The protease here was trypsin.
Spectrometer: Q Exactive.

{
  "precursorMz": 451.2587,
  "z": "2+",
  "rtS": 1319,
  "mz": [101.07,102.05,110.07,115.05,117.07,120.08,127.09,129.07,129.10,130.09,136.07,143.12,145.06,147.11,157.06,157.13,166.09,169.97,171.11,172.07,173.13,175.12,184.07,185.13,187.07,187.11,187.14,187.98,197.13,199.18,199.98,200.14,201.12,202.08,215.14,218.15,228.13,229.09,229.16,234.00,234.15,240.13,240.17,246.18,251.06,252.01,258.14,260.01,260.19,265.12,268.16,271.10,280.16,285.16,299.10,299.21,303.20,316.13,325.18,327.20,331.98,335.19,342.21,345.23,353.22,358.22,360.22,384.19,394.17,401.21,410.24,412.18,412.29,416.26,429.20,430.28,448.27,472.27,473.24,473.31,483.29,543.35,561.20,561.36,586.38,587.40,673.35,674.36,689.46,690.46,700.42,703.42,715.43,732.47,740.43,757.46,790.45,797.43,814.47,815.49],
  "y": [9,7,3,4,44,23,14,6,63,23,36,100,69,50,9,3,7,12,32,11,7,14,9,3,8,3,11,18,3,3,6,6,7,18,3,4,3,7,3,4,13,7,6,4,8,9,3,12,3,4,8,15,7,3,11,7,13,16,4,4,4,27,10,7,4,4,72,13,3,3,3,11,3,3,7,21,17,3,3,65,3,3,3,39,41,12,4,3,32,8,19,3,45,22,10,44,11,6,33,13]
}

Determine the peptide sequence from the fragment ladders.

The precursor ion at m/z 451.2587 carries charge 2+, so its neutral mass is 900.503 Da.

The y ions, taken from the C-terminus, build up from water plus a proton (19.018):
y1 147.11: +128.09 = K
y2 246.18: +99.07 = V
y3 303.20: +57.02 = G
y4 360.22: +57.02 = G
y5 473.31: +113.09 = L/I
y6 586.38: +113.07 = L/I
y7 700.42: +114.04 = N
y8 757.46: +57.04 = G
y9 814.47: +57.01 = G
Between the last y ion and the whole peptide (MH+): 87.04 = S

Beginning at a proton (1.007), read the b ions from the N-terminus:
b2 145.06: +144.05 = a gap consistent with G + S
b3 202.08: +57.02 = G
b4 316.13: +114.05 = N
b5 429.20: +113.07 = L/I

Spectrum assigned to SGGNLLGGVK (calc. 900.503 Da). The mass differences alone cannot distinguish L from I.

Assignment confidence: 0.99
Peak annotations: 147.11: y1 | 246.18: y2 | 303.20: y3 | 360.22: y4 | 473.31: y5 | 586.38: y6 | 700.42: y7 | 757.46: y8 | 814.47: y9 | 145.06: b2 | 202.08: b3 | 316.13: b4 | 429.20: b5 | 129.10: y1-H2O | 130.09: y1-NH3 | 229.16: y2-NH3 | 342.21: y7-NH3++ | 740.43: y8-NH3 | 797.43: y9-NH3 | 184.07: b3-H2O | 299.10: b4-NH3 | 412.18: b5-NH3 | 117.07: a2 | 228.13: int LGG | 229.09: int GGN | 327.20: int LGGV